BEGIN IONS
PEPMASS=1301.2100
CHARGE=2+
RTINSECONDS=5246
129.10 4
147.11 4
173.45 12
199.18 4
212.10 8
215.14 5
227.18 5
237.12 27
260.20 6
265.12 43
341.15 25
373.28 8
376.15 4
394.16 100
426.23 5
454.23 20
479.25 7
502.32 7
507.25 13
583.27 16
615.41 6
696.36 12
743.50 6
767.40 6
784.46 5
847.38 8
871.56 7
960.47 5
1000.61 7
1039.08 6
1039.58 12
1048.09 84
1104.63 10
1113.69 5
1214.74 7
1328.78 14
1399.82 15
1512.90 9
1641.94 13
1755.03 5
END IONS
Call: TYEIPNEIELANTLEQKLELLK 99%
Chemical formula: C117H193N27O39 | Theoretical neutral mass: 2600.3949 Da | Precursor mass error: +4.1 ppm | Share of listed intensity explained: 95% | Cleavages seen: 18 of 21 | Protein's organism: Sulfurospirillum multivorans | Stretches of unproven order: T1-Y2, P5-E7
Fragment matches: 394.16 [b3], 1048.09 [y18^2], 265.12 [b2], 237.12 [a2], 341.15 [PNE internal], 454.23 [EIPN internal], 583.27 [PNEIE internal], 1399.82 [y12], 1328.78 [y11], 507.25 [b4], 1641.94 [y14], 1039.58 [y18-17^2], 696.36 [PNEIEL internal], 1104.63 [y19^2], 1512.90 [y13], 373.28 [y3], 212.10 [PN internal], 847.38 [b7], 502.32 [y4], 479.25 [a4], 1000.61 [y8], 1214.74 [y10], 871.56 [y7], 1039.08 [y18-18^2], 615.41 [y5], 260.20 [y2], 743.50 [y6], 1113.69 [y9], 1755.03 [y15], 215.14 [TL internal], 960.47 [b8], 227.18 [LL internal], 147.11 [y1], 199.18 [LL-28 internal], 129.10 [y1-18], 376.15 [b3-18]

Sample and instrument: The study's record names Sulfurospirillum multivorans and Sulfurospirillum cavolei NBRC 109482. Experimental condition: material: cells; extract: crude extract, short SDS gel cleanup. Proteins were digested with trypsin. The peptide ions were fragmented by HCD; the mass spectrometer was Orbitrap Fusion.